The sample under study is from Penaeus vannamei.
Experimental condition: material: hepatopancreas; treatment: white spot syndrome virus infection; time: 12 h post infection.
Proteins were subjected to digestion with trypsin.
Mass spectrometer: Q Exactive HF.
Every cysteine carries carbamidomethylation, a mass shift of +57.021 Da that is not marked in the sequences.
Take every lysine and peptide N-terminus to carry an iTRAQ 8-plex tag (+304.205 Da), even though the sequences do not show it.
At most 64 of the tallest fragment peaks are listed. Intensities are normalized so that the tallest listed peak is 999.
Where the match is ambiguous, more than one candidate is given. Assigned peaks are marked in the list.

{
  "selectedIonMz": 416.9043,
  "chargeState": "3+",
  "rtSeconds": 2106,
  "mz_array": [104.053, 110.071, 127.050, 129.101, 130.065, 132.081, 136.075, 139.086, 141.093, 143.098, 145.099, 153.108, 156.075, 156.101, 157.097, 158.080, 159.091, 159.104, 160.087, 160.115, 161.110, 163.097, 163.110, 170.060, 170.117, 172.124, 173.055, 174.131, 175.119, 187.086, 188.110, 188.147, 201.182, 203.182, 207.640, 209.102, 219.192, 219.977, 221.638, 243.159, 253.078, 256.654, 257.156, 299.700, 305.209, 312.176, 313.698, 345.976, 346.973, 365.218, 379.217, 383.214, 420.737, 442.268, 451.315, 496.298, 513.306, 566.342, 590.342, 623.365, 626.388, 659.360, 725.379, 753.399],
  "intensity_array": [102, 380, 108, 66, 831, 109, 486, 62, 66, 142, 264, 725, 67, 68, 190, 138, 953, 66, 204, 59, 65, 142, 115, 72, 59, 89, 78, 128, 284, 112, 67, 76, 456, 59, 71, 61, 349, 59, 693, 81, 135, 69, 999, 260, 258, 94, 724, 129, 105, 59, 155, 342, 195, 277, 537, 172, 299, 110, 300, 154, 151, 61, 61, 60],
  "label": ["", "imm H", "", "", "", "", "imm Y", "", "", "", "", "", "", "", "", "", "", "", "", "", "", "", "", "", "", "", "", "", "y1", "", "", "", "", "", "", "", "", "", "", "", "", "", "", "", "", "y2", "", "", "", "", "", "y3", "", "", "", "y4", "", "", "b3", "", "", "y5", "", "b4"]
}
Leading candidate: IGDYLAHR, 0.95
Elemental formula: C49[13C]7H89N16[15N]O15; Share of listed intensity explained: 16%; Source protein: EFR3-like protein cmp44E (C7M84_007619, A0A3R7ME34); Residues: 52-59; Observed mass: 1247.691 Da; Order not shown by the fragments: I1-D3